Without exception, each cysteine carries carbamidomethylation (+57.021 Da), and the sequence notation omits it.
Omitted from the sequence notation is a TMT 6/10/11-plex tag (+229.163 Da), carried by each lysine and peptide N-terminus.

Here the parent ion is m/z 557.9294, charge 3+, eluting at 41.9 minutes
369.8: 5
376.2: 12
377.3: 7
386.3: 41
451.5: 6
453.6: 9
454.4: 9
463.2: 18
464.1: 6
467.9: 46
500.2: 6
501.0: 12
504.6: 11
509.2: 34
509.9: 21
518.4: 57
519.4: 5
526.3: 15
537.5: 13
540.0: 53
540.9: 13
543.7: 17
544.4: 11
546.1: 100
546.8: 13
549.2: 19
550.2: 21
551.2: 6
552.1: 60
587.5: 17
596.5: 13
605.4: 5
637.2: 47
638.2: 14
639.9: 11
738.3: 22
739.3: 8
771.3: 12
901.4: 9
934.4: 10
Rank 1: HTSTDYTSSSSNR [0.99]
Mods: only the fixed ones
Monoisotopic mass: 1670.7699 Da
Bond coverage: 6 of 12
Source protein: Complement component C7 (C7, A0ABK0M8W6)
Protein positions: 189-201
Protein's organism: Rattus norvegicus
Order not fixed by the main ion series: H1-D5, S11-R13
Identified fragments: y_7 2+ (369.8); y_3 (376.2); b_5 2+ (386.3); y_4 (463.2); y_4 iso1 (464.1); b_6 2+ (467.9); y_9 2+ or b_7-H2O 2+ (509.2); b_7 2+ (518.4); y_5 (550.2); y_5 iso1 (551.2); p-H2O 3+ (552.1); b_9 2+ (605.4); y_6 (637.2); b_10-H2O 2+ (639.9); y_7 (738.3); y_7 iso1 (739.3); b_5 (771.3); y_8 (901.4); b_6 (934.4)

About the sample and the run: Sample origin: Rattus norvegicus. Sample conditions: strain: Han Wistar (RjHan:WI); time: 12 weeks on diet; diet: CDAA and CSAA animals mixed in one TMT plex. The proteins had been digested by trypsin. Recorded with CID fragmentation (instrument: Orbitrap Fusion Lumos). Fragment tolerance: 0.5 m/z.